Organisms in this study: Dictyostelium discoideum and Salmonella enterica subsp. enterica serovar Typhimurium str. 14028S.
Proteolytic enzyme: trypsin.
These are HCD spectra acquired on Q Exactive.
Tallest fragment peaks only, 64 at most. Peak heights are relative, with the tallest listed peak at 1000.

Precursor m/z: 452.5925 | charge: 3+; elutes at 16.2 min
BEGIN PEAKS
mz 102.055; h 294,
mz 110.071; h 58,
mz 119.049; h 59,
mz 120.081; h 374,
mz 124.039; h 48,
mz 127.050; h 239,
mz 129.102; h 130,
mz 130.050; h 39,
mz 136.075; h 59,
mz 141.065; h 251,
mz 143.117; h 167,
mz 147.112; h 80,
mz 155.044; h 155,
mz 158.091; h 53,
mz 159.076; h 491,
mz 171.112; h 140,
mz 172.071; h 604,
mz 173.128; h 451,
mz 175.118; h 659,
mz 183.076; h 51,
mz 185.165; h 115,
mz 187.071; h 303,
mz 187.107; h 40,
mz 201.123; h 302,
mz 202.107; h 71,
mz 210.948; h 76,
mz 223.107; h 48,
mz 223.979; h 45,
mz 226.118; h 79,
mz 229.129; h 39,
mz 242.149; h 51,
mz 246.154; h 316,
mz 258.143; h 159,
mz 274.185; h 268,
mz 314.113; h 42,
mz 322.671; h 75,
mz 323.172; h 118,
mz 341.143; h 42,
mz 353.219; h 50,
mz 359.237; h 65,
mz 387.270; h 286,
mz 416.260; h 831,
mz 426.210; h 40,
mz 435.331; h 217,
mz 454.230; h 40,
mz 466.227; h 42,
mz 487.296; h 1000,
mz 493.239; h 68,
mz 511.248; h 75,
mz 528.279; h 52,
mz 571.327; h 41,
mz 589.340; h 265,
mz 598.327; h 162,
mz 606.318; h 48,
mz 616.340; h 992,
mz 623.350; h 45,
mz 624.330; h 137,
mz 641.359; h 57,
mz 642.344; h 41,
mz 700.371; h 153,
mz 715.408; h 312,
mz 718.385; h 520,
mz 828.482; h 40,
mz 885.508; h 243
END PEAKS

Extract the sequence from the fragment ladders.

The precursor ion (m/z 452.5925, charge 3+) has a neutral mass of 1354.756 Da.

Beginning at water plus a proton (19.018), read the y ions from the C-terminus:
y1 175.118: +156.100 = R
y2 246.154: +71.036 = A
y3 359.237: +113.083 = L/I
y4 416.260: +57.023 = G
y5 487.296: +71.036 = A
y6 616.340: +129.044 = E
y7 715.408: +99.068 = V
y8 828.482: +113.074 = L/I
y9 885.508: +57.026 = G
Subtract the last y ion from the whole peptide (MH+): 470.25 = an unassigned stretch

b-ion series, N-terminus onward, starting at 1.007 (a proton):
b2 172.071: +171.064 = tentatively G + N, order unknown
b 528.279: +356.208 = an unassigned stretch
b 641.359: +113.080 = L/I

Across the two ladders, b 172.071 to the complement of y 885.508: 299.19 = an unassigned stretch

The steps fix <gap 171.064><gap 299.19>GLVEAGLAR, where a mass stands for residues that they leave open. I and L are not distinguished.

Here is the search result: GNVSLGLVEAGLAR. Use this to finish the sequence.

GN weighs 171.064, for the gap of 171.064.
VSL weighs 299.185, for the gap of 299.19.
Total: 1354.757 Da calculated, 1354.756 Da from the precursor.

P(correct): 99%
Peak identities: immonium E = 102.055, int. LG-CO = 143.117, b2-NH3 = 155.044, y1-NH3 = 158.091, int. LG = 171.112, b2 = 172.071, int. SL-CO = 173.128, y1 = 175.118, int. VS = 187.107, int. SL = 201.123, y2-NH3 = 229.129, int. AGL = 242.149, y2 = 246.154, int. SLG = 258.143, b4-NH3 = 341.143, y3 = 359.237, y4 = 416.260, b5-NH3 = 454.230, y5 = 487.296, b6-NH3 = 511.248, b6 = 528.279, y6-H2O = 598.327, y6 = 616.340, b7-H2O = 623.350, b7-NH3 = 624.330, b7 = 641.359, y7 = 715.408, y8 = 828.482, y9 = 885.508